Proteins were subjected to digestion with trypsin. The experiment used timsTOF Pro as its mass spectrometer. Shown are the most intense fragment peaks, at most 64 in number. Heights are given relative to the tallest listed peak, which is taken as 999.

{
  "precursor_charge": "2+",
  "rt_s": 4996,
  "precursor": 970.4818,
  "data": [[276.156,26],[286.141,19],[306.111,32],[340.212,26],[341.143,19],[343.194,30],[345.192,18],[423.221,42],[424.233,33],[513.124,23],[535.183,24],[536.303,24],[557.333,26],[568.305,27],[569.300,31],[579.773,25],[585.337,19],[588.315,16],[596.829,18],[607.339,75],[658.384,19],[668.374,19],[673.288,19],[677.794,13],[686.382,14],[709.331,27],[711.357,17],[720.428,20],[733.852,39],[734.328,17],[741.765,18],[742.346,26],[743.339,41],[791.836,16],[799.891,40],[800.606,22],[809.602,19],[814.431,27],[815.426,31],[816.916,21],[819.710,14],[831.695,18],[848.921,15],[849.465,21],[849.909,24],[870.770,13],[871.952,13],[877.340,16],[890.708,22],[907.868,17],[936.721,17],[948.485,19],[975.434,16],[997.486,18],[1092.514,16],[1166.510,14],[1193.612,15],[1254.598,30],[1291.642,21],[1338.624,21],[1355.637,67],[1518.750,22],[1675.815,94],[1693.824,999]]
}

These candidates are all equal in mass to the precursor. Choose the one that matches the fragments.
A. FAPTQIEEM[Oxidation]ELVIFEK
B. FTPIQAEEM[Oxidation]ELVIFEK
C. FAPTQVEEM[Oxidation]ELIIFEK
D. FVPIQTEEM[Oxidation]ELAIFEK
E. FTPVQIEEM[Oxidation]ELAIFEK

D: FVPIQTEEM[Oxidation]ELAIFEK.

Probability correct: 99%
Matched peaks: {"y2+": 276.16, "int IQT": 343.19, "y3+": 423.22, "y4+": 536.30, "b5-NH3+": 568.31, "b5+": 585.34, "y5+": 607.34, "a6+": 658.38, "b6-H2O+": 668.37, "b6+": 686.38, "y6+": 720.43, "y12++": 742.35, "b7+": 815.43, "y7+": 849.47, "y10+": 1254.60, "y11+": 1355.64, "y14-H2O+": 1675.82, "y14+": 1693.82}